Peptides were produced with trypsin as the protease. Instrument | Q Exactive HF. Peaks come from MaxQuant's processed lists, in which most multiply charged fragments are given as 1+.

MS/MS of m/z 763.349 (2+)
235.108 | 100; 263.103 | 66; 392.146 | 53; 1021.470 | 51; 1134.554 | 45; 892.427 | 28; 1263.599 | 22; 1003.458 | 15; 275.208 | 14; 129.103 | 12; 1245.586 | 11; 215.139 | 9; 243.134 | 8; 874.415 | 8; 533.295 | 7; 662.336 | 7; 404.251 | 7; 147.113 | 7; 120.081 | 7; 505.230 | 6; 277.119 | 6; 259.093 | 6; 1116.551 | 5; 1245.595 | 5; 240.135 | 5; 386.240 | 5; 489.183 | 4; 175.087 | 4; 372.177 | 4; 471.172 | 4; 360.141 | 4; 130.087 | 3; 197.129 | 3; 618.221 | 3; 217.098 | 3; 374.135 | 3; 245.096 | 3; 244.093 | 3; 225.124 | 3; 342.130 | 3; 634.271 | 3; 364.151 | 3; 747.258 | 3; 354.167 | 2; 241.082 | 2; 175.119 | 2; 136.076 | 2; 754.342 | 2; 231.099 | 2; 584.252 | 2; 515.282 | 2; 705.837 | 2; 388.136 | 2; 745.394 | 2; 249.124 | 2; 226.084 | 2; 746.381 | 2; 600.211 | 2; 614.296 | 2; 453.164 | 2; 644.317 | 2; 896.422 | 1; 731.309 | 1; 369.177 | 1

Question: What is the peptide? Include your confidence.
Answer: DFELEETEEEKK
Match confidence: almost certain, 99%

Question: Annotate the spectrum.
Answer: 147.113 is y1 +K | 275.208 is y2 +K | 404.251 is y3 +E | 533.295 is y4 +E | 662.336 is y5 +E | 892.427 is y7 +ET | 1021.470 is y8 +E | 1134.554 is y9 +L | 1263.599 is y10 +E | 705.837 is y11^2 +F | 263.103 is b2 +DF | 392.146 is b3 +E | 505.230 is b4 +L | 634.271 is b5 +E | 129.103 is y1-H2O | 130.087 is y1-NH3 | 386.240 is y3-H2O | 515.282 is y4-H2O | 874.415 is y7-H2O | 1003.458 is y8-H2O | 1116.551 is y9-H2O | 1245.586 is y10-H2O | 374.135 is b3-H2O | 235.108 is a2 | 364.151 is a3 | 754.342 is parent-H2O^2 | 215.139 is int. EL-CO | 225.124 is int. EL-H2O | 231.099 is int. ET | 241.082 is int. EE-H2O | 243.134 is int. EL | 249.124 is int. FE-CO | 259.093 is int. EE | 277.119 is int. FE | 342.130 is int. EET-H2O | 354.167 is int. ELE-H2O | 360.141 is int. EET | 372.177 is int. ELE | 388.136 is int. EEE | 489.183 is int. EETE | 120.081 is imm(F)

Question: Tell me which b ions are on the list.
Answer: b2, b3, b4 and b5.